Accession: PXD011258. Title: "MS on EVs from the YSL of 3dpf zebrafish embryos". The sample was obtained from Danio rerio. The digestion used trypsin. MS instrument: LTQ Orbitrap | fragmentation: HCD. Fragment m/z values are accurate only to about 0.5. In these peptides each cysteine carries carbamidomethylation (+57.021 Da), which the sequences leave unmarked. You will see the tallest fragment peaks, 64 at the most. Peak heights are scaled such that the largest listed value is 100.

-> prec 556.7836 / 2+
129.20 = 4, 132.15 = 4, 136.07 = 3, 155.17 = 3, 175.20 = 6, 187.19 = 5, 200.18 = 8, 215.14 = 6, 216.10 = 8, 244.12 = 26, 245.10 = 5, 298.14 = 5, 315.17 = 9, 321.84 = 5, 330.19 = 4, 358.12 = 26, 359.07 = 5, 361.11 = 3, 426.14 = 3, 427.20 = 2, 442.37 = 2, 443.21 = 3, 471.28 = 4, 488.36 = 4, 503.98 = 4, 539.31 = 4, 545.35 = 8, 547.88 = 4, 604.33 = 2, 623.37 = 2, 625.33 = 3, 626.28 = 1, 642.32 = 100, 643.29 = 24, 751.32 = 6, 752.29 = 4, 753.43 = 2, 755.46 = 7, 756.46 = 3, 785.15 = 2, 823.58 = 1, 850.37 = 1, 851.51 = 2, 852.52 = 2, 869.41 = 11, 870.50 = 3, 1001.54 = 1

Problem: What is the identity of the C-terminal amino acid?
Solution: Arginine, R.

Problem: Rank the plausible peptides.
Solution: GWNLPGGGAQR 99%

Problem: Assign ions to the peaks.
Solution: 175.20 (y1), 216.10 (a2), 244.12 (b2), 321.84 (y7++), 330.19 (a3), 358.12 (b3), 359.07 (b3 isotope), 443.21 (a4), 488.36 (y5), 545.35 (y6), 547.88 (precursor-H2O++), 642.32 (y7), 643.29 (y7 isotope), 755.46 (y8), 756.46 (y8 isotope), 851.51 (y9-H2O), 869.41 (y9), 870.50 (y9 isotope)